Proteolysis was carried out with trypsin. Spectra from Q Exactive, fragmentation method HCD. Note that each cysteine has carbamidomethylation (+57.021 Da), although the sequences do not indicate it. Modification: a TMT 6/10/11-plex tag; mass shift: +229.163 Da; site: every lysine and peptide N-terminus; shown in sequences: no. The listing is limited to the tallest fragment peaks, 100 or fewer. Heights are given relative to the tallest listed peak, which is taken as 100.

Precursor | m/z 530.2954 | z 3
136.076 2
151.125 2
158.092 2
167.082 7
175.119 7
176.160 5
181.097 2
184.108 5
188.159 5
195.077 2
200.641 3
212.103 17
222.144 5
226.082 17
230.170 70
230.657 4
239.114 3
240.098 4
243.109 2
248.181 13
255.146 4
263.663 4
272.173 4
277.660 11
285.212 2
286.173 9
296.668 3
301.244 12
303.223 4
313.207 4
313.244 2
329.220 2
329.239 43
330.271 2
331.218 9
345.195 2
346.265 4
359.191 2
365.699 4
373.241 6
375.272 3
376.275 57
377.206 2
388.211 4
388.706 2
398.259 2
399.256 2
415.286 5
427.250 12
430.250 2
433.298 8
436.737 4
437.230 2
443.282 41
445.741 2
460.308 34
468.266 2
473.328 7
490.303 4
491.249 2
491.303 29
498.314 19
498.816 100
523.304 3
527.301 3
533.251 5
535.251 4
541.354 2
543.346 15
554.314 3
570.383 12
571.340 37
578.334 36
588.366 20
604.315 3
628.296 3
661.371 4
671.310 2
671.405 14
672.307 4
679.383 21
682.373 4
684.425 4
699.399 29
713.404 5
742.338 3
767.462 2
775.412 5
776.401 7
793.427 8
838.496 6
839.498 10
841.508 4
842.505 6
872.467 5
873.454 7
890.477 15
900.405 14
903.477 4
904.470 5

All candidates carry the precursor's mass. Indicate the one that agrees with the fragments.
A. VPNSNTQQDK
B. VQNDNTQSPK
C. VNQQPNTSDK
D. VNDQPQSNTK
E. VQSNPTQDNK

The peptide is VNQQPNTSDK (C). b and y ions matched: 3 for A, 4 for B, 11 for C, 3 for D and 2 for E.

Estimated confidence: 0.99
Matched peaks: 230.170 -> whole tag | 376.275 -> y1 | 329.239 -> b1 | 443.282 -> b2 | 571.340 -> b3 | 578.334 -> y3 | 491.303 -> y2 | 699.399 -> b4 | 679.383 -> y4 | 212.103 -> internal-PN | 543.346 -> a3 | 890.477 -> y6 | 671.405 -> a4 | 301.244 -> a1 | 793.427 -> y5 | 776.401 -> y5-NH3 | 873.454 -> y6-NH3 | 872.467 -> y6-H2O | 775.412 -> y5-H2O | 415.286 -> a2 | 184.108 -> internal-PN-CO | 661.371 -> y4-H2O | 388.211 -> y5-H2O^2 | 682.373 -> b4-NH3 | 436.737 -> y6-H2O^2 | 554.314 -> b3-NH3 | 445.741 -> y6^2 | 437.230 -> y6-NH3^2 | 388.706 -> y5-NH3^2 | 243.109 -> internal-NQ